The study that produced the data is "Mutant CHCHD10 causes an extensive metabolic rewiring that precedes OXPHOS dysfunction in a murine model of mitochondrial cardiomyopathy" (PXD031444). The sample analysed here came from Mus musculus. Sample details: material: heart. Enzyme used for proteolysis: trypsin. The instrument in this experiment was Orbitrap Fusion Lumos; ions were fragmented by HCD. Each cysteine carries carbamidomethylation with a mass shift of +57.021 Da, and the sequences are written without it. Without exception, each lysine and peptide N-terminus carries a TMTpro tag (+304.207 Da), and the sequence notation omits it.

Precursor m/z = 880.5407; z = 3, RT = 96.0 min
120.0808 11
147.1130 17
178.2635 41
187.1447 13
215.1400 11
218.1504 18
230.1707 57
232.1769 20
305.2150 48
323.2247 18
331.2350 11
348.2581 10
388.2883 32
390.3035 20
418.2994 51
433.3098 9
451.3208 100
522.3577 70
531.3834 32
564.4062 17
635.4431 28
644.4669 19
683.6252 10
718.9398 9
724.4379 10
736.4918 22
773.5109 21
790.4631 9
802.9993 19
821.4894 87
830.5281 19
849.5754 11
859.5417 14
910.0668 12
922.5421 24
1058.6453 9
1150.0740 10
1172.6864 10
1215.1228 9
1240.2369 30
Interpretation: LLLEGVENKLTPCLK
Confidence: secure, 99%
Alternative assignments: none found
Precursor mass error: +3.4 ppm; Matched intensity: 55%; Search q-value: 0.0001; Protein: Long-chain-fatty-acid--CoA ligase 1 (Acsl1, P41216); Location: 209-223; Taxon: Mus musculus; Precursor neutral mass: 2638.600 Da
Peaks accounted for:
451.32  y1
821.49  y4
418.30  b1
305.22  tag ion
531.38  b2
922.54  y5
773.51  b4
390.30  a1
644.47  b3
830.53  b5
803.00  b9²⁺
564.41  y2
859.54  b10²⁺
187.14  internal LT-CO
910.07  b11²⁺
215.14  internal LT
1172.69  b8
724.44  y3
433.31  y1-H2O
1058.65  b7